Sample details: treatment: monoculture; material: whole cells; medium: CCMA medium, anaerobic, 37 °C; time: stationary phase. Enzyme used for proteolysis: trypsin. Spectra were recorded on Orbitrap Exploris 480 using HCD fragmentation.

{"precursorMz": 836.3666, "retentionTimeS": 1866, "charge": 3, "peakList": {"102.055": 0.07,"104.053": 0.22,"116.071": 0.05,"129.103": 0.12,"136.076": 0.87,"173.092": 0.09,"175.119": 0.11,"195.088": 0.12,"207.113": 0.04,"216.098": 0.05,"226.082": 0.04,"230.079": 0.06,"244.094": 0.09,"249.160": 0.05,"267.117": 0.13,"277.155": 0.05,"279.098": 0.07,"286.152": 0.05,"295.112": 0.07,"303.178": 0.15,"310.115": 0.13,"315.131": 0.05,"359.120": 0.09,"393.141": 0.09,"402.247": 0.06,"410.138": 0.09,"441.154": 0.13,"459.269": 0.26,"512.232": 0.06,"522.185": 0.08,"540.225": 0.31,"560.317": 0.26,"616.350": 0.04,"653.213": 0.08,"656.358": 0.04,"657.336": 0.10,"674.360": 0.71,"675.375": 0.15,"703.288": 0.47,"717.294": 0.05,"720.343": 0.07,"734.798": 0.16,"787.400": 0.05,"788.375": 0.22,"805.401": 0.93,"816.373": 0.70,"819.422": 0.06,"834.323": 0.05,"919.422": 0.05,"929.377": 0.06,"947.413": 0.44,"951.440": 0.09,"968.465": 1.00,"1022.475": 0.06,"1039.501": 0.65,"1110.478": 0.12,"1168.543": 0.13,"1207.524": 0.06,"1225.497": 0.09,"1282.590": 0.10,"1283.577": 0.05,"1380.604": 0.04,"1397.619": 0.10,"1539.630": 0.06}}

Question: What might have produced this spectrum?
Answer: GHDMVYIMYDNEAYMNTGVQR
Chance of being right: 99%

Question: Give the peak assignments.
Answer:
mz,ion
968.465,y8
805.401,y7
136.076,Imm-Y
674.360,y6
816.373,b7
1039.501,y9
703.288,b6
947.413,b8
540.225,b5
459.269,y4
560.317,y5
104.053,Imm-M
788.375,y7-NH3
734.798,b12^2+
303.178,y2
310.115,b3
441.154,b4
1168.543,y10
267.117,internal MY-CO
195.088,b2
1110.478,b9
175.119,y1
1397.619,y12
657.336,y6-NH3
1282.590,y11
1225.497,b10
410.138,internal MYD
951.440,y8-NH3
393.141,internal YDN
244.094,internal NE
359.120,internal DNE
522.185,internal YDNE
295.112,internal MY
279.098,internal YD
102.055,Imm-E
512.232,a5
230.079,internal DN
1539.630,b13
1022.475,y9-NH3
402.247,y3
249.160,internal YI-CO
286.152,y2-NH3
315.131,internal NEA
216.098,internal NT
277.155,internal YI
919.422,a8
226.082,internal NE-H2O

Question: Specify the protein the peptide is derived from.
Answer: Pyruvate oxidoreductase (Synthase) subunit beta (porB, Q6LX48, Methanococcus maripaludis), residues 124 to 144.

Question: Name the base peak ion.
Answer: That's y8 at m/z 968.465, in other words the last 8 residues (YMNTGVQR), charge 1+.

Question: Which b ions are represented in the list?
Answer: b2, b3, b4, b5, b6, b7, b8, b9, b10, b12 and b13.

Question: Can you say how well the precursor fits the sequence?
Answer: The calculated m/z comes out at 836.3645, for an error of +2.6 ppm.